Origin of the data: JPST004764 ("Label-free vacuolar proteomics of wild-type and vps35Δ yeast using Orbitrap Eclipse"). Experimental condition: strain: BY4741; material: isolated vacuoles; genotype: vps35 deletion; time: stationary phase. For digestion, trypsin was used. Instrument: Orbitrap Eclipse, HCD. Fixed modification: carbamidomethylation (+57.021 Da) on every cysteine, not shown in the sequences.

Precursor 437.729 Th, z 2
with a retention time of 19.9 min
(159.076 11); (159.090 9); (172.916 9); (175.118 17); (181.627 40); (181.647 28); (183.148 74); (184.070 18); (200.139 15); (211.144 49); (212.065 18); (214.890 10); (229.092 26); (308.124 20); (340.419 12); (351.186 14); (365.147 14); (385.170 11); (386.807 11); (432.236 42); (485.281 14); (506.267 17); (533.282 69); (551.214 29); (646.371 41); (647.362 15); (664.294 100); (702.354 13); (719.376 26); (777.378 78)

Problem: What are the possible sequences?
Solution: NNLTWAR
Reliability: 0.98
Next best: none

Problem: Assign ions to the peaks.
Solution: y4 = 533.28; y3 = 432.24; y5 = 646.37; b2 = 229.09; b2-NH3 = 212.07; y1 = 175.12; W immonium = 159.09

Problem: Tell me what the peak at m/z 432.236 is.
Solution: m/z: 432.236 | Ion: y3 | Description: the last 3 residues (WAR), charge 1+

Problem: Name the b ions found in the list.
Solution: b2.